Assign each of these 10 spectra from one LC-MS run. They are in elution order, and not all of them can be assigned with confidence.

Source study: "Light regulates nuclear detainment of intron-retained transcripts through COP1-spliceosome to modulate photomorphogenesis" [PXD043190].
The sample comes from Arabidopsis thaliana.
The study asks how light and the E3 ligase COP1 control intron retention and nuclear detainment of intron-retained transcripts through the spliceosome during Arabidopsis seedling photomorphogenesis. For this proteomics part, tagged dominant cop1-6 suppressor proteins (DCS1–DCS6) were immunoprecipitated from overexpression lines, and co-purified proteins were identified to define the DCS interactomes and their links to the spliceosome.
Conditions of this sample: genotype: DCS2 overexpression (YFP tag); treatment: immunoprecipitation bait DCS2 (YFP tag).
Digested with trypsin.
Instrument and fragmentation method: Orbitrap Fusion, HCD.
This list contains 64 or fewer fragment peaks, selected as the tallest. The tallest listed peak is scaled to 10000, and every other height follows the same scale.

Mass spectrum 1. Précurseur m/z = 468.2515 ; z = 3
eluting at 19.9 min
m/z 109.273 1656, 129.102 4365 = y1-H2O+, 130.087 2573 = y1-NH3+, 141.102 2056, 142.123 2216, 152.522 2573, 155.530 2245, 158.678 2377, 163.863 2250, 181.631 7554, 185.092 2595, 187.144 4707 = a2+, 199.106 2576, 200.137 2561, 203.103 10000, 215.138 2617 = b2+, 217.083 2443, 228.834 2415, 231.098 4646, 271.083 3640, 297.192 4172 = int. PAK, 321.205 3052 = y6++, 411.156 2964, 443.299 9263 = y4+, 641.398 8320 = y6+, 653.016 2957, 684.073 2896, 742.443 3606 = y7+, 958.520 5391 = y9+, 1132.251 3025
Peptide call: ITTETDTPTPAKK
Probability: 90%
Mass error: -1.7 ppm
Share of listed intensity explained: 42%

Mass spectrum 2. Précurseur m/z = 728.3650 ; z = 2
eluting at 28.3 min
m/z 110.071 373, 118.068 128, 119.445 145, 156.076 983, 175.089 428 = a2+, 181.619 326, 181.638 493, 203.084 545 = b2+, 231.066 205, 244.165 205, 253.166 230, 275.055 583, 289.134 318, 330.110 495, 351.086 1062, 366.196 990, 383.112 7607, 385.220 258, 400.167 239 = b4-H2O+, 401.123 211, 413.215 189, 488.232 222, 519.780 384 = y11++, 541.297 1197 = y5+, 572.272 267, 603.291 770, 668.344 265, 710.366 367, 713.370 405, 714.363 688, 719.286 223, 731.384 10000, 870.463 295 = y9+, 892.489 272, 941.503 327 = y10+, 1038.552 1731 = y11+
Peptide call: MASQPAGGSKPPTVQ
Probability: 90%
Mass error: -2.3 ppm
Share of listed intensity explained: 15%

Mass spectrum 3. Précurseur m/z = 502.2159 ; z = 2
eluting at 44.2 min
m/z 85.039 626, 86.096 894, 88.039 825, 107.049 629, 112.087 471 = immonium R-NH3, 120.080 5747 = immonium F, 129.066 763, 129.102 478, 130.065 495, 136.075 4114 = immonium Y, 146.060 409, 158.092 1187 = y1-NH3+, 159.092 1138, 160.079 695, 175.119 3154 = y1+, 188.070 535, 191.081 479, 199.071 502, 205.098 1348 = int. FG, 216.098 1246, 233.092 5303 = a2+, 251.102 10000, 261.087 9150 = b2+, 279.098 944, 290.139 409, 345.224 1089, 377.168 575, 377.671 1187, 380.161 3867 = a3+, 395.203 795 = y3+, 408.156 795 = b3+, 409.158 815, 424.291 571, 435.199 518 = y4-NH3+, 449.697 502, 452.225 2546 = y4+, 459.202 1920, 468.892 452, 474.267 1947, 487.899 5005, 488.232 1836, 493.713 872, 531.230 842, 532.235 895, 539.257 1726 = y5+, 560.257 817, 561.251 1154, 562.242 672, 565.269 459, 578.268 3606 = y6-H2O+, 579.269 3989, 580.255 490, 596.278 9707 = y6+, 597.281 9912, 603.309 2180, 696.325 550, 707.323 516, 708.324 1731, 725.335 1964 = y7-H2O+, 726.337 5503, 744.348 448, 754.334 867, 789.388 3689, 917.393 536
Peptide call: D[-18.0106]YFGSGGYR
Probability: 30%
Lower-ranked matches: DYFGS[-18.0106]GGYR 15%
Localization is not certain.

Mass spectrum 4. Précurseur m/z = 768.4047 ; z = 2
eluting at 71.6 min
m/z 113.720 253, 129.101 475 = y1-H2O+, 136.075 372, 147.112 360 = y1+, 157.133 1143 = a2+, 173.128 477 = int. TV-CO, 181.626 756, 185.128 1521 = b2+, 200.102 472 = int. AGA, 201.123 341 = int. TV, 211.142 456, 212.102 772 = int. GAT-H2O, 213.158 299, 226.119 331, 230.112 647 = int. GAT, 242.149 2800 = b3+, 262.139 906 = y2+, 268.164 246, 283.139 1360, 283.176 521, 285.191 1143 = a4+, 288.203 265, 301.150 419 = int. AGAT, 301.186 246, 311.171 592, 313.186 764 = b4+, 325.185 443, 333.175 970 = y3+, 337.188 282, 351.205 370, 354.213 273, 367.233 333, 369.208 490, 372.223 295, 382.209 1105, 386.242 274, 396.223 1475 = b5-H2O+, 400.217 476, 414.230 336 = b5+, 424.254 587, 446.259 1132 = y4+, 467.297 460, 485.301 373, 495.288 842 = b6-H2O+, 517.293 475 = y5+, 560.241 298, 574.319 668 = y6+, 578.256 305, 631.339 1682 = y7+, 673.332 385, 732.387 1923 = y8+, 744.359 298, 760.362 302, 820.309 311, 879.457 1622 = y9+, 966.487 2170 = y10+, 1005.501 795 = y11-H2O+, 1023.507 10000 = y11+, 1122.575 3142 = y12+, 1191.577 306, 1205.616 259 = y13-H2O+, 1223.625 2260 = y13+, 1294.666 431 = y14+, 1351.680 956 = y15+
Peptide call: LAGATVGSFTGGALADK
Probability: 99%
Mass error: -2.8 ppm
Share of listed intensity explained: 76%

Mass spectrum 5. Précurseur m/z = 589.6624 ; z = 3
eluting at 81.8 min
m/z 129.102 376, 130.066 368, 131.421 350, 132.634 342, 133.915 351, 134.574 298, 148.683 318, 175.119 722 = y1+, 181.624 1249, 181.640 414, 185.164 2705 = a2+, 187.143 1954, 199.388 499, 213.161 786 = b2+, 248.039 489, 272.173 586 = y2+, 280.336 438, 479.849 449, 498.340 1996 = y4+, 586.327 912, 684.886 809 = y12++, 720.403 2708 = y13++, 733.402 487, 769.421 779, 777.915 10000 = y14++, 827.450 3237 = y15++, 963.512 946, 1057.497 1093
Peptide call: IVDASNGREVIDIIPR
Probability: 90%
Mass error: -1.9 ppm
Share of listed intensity explained: 66%

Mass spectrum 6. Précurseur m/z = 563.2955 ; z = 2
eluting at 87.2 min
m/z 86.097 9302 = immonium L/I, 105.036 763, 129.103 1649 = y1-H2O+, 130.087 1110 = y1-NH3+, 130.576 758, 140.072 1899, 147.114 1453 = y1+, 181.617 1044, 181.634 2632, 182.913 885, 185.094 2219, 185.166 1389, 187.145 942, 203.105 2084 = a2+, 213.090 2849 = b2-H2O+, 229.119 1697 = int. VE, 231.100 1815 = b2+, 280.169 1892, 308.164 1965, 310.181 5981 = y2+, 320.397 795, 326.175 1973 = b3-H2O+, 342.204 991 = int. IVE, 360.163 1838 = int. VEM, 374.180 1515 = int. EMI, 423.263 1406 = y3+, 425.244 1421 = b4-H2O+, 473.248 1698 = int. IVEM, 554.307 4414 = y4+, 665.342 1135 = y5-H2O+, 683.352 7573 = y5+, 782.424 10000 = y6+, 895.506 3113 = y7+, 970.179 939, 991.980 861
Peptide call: ETIVEMIYK
Probability: 99%
Mass error: -2.0 ppm
Share of listed intensity explained: 77%

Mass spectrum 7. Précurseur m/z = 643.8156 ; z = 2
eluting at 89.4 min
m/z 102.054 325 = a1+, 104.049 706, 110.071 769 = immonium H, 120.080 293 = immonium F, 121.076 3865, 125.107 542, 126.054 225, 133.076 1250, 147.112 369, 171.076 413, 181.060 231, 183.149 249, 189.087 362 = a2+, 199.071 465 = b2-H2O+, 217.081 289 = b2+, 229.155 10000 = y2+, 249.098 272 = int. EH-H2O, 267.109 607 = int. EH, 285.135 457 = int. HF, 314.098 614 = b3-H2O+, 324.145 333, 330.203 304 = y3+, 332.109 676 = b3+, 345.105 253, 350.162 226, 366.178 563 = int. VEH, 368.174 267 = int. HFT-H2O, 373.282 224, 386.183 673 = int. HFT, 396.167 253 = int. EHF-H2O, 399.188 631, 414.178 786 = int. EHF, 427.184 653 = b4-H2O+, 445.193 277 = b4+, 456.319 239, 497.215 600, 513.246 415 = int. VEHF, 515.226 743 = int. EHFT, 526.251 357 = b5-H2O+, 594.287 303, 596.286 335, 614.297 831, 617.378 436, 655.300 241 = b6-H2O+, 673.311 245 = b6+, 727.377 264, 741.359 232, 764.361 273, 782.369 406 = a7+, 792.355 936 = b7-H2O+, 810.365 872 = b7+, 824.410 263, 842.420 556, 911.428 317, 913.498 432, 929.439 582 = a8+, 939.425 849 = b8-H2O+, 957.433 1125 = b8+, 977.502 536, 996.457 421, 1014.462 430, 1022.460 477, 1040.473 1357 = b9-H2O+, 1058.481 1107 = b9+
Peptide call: ESDLVEHFTPL
Probability: 99%
Mass error: -1.9 ppm
Share of listed intensity explained: 63%

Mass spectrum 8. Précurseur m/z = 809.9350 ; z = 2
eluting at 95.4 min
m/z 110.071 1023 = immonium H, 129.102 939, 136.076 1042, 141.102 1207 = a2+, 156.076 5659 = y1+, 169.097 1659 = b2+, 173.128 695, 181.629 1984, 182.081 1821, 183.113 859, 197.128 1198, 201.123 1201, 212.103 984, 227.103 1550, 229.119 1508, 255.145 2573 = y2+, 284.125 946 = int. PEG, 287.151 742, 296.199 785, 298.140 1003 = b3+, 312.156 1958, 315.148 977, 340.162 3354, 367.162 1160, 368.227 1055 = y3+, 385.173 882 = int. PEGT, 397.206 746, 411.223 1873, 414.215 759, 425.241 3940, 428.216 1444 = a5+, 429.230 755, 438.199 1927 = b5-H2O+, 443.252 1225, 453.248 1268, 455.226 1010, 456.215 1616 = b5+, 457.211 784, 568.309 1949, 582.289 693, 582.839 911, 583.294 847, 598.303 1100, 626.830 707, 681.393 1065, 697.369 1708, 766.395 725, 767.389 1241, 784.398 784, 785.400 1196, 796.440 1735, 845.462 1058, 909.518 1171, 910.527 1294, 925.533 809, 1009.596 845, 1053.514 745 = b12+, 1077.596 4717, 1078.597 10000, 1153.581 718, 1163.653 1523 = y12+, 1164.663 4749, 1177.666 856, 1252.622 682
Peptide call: APEGTPAAGGMLVVIVH
Probability: 75%

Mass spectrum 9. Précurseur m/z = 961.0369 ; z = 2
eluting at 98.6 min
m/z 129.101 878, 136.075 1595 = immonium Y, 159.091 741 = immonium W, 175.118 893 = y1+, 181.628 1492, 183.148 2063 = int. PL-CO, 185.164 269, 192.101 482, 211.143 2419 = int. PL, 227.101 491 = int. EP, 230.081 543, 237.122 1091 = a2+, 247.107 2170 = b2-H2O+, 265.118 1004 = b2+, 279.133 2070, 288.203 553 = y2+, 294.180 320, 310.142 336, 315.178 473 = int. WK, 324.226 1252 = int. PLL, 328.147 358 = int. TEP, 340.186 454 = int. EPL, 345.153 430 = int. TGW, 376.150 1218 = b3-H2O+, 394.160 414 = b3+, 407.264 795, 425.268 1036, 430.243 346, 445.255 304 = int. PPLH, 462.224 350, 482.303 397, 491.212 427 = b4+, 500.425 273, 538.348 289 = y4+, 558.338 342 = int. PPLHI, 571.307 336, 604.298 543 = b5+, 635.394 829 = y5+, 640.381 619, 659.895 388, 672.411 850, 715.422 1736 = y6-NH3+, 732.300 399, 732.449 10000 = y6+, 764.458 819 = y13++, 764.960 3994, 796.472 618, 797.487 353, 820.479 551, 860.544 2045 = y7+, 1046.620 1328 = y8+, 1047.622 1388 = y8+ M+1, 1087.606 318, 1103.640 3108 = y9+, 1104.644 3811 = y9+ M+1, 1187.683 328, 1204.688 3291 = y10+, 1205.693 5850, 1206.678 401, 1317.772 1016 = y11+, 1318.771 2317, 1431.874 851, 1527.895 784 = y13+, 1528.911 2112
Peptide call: YTEPLLTGWKPPLHIR
Probability: 99%
Mass error: -1.5 ppm
Share of listed intensity explained: 62%

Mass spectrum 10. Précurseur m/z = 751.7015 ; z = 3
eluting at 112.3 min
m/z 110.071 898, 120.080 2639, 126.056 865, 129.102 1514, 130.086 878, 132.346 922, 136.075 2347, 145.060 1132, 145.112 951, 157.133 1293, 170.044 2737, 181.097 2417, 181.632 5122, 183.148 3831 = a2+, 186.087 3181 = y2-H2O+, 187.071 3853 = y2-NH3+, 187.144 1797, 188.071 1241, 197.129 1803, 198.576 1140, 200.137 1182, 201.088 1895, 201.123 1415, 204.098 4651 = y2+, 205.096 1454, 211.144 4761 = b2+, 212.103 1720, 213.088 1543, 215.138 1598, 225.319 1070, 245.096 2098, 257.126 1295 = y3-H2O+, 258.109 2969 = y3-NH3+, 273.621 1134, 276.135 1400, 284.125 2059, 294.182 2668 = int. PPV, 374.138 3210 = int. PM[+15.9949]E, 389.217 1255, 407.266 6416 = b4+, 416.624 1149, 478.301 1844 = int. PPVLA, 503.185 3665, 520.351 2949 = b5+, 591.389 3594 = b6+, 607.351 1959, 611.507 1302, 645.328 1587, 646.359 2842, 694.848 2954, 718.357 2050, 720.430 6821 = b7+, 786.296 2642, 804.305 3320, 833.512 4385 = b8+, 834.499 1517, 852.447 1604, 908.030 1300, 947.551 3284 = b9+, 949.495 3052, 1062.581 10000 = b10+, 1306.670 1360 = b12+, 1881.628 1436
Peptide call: IPPVLAELNDPM[+15.9949]EEAETIANA
Probability: 99%
Mass error: -2.5 ppm
Share of listed intensity explained: 46%